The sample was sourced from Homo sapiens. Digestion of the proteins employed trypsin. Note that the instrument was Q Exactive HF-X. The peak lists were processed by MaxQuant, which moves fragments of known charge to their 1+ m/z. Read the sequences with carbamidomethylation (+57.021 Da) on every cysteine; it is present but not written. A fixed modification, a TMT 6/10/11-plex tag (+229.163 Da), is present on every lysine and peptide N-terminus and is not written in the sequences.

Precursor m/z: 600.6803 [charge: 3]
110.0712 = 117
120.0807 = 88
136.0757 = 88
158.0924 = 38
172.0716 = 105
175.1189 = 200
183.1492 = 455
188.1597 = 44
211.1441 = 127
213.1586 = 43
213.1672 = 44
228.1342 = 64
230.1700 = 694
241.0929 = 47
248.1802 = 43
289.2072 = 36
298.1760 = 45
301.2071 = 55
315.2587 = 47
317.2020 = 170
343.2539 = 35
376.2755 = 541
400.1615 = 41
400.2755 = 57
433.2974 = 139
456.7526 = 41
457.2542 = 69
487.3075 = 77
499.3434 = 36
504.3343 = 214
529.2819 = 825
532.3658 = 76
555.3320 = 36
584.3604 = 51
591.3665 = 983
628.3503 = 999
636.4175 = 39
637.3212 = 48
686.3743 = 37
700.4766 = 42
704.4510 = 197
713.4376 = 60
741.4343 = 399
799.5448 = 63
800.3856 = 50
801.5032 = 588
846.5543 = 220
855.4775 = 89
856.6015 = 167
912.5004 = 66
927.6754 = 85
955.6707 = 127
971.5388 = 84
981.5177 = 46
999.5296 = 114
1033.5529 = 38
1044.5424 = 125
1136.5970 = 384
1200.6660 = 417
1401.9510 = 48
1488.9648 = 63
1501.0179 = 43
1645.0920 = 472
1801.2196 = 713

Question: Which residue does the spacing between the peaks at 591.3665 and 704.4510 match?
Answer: The gap comes to 113.0845. The residue that fits is leucine or isoleucine (L/I), residue mass 113.0841.

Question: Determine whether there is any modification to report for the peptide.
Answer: No.

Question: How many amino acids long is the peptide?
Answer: Number of residues: 13.

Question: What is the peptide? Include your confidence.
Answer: {"SPDVINGSPISQK": "almost certain, 99%"}

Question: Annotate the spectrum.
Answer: y1+ at 376.2755, y2+ at 504.3343, y3+ at 591.3665, y4+ at 704.4510, y5+ at 801.5032, b1+ at 317.2020, b3+ at 529.2819, b4+ at 628.3503, b5+ at 741.4343, b6+ at 855.4775, b7+ at 912.5004, b8+ at 999.5296, y2-NH3+ at 487.3075, b8-H2O+ at 981.5177, a1+ at 289.2072, a5+ at 713.4376, a8+ at 971.5388, NG internal at 172.0716, PI-CO internal at 183.1492, PI internal at 211.1441, VI internal at 213.1586, IN internal at 228.1342, SPI internal at 298.1760, whole tag at 230.1700

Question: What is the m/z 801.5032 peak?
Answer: Identity of m/z 801.5032: y5+ - the last 5 residues (PISQK), charge 1+.

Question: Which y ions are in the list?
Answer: y1, y2, y3, y4 and y5.

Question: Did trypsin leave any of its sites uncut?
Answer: No missed sites.